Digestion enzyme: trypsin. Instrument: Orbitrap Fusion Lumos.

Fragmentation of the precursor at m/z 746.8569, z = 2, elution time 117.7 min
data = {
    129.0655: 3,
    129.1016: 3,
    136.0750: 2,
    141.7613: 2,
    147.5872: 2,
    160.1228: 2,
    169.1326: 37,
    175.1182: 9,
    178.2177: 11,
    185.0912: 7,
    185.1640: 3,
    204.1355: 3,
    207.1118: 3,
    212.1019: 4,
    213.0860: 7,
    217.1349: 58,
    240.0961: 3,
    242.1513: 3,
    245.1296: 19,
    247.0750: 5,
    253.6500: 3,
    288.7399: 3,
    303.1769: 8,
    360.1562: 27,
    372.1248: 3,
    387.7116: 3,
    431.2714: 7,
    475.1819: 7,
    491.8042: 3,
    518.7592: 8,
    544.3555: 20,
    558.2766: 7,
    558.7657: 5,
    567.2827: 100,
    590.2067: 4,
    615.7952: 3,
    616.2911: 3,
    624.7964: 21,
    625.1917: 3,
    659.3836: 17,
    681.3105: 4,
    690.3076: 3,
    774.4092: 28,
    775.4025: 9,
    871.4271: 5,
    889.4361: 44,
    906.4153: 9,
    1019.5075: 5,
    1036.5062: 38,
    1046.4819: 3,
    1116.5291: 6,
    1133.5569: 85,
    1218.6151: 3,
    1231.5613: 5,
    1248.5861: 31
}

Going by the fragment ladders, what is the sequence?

The precursor ion at m/z 746.8569 carries charge 2+, so its neutral mass is 1491.699 Da.

With water plus a proton (19.018) as the starting point, the y ladder from the C-terminus reads:
y1 175.1182: +156.1004 = R
y2 303.1769: +128.0587 = Q
y3 431.2714: +128.0945 = K
y4 544.3555: +113.0841 = L/I
y5 659.3836: +115.0281 = D
y6 774.4092: +115.0256 = D
y7 889.4361: +115.0269 = D
y8 1036.5062: +147.0701 = F
y9 1133.5569: +97.0507 = P
y10 1248.5861: +115.0292 = D
Last y ion to MH+: 244.12 = a gap that may be F + P, or L/I + M (this step gives no order)

b-ion series, N-terminus onward, starting at 1.007 (a proton):
b2 245.1296: +244.1223 = a gap that may be F + P, or L/I + M (this step gives no order)
b3 360.1562: +115.0266 = D

Partial sequence: <244.1223>DPFDDDLKQR. Any L could be I.

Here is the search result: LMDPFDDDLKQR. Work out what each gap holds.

244.1223 Da is LM, whose residues add up to 244.125.
Its calculated mass is 1491.703 Da, and the precursor gives 1491.699.

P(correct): 99%
Fragment matches:
175.1182: y1+
185.0912: int DP-CO
213.0860: int DP
217.1349: a2+
245.1296: b2+
247.0750: int MD
303.1769: y2+
360.1562: b3+
387.7116: y6++
431.2714: y3+
475.1819: int DPFD
518.7592: y8++
544.3555: y4+
558.2766: y9-H2O++
558.7657: y9-NH3++
567.2827: y9++
590.2067: int PFDDD
615.7952: y10-H2O++
616.2911: y10-H2O++ iso1
624.7964: y10++
659.3836: y5+
681.3105: y11-H2O++
690.3076: y11++
774.4092: y6+
871.4271: y7-H2O+
889.4361: y7+
1036.5062: y8+
1116.5291: y9-NH3+
1133.5569: y9+
1231.5613: y10-NH3+
1248.5861: y10+